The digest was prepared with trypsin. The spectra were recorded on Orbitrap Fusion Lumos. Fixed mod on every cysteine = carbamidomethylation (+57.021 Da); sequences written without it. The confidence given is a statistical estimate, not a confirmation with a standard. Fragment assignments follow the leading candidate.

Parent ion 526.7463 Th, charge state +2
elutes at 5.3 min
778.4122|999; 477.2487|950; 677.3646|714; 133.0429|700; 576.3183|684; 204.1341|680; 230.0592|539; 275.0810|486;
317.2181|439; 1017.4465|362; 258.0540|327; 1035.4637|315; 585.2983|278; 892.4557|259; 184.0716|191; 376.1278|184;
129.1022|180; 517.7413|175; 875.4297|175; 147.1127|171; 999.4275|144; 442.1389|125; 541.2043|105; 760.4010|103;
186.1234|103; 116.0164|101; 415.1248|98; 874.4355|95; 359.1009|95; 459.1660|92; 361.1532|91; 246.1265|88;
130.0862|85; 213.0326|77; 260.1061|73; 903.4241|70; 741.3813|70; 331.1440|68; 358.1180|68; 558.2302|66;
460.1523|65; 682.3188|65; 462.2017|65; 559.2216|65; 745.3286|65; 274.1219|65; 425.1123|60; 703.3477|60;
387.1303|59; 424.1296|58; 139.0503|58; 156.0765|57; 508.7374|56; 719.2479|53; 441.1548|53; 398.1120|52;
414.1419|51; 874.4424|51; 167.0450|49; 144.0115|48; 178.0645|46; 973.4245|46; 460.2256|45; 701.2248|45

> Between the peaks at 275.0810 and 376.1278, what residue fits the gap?
Taking the difference yields 101.0468, in agreement with threonine (T), residue mass 101.0477.

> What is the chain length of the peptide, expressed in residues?
9 residues in total.

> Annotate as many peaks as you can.
147.11 -> y1 +K; 204.13 -> y2 +G; 317.22 -> y3 +L; 477.25 -> y4 +C; 576.32 -> y5 +V; 677.36 -> y6 +T; 778.41 -> y7 +T; 892.46 -> y8 +N; 275.08 -> b2 +CN; 376.13 -> b3 +T; 129.10 -> y1-H2O; 130.09 -> y1-NH3; 186.12 -> y2-H2O; 460.23 -> y4-NH3; 760.40 -> y7-H2O; 874.44 -> y8-H2O; 875.43 -> y8-NH3; 258.05 -> b2-NH3; 358.12 -> b3-H2O; 359.10 -> b3-NH3; 459.17 -> b4-H2O; 460.15 -> b4-NH3; 558.23 -> b5-H2O; 559.22 -> b5-NH3; 719.25 -> b6-NH3; 133.04 -> a1; 517.74 -> parent-H2O++; 246.13 -> CL-CO internal; 260.11 -> VC internal; 274.12 -> CL internal; 331.14 -> CLG internal; 361.15 -> TVC internal; 462.20 -> TTVC internal

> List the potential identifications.
1. CNTTVCLGK: firm, 99%

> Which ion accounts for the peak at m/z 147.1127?
m/z 147.1127 is due to y1, that is, the last residue (K), charge 1+.

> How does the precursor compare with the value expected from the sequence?
Using the theoretical m/z of 526.7468, one obtains an error of -1.0 ppm.

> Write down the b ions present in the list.
b2 and b3.

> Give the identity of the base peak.
The signal at m/z 778.4122 corresponds to y7, namely the last 7 residues (TTVCLGK), charge 1+.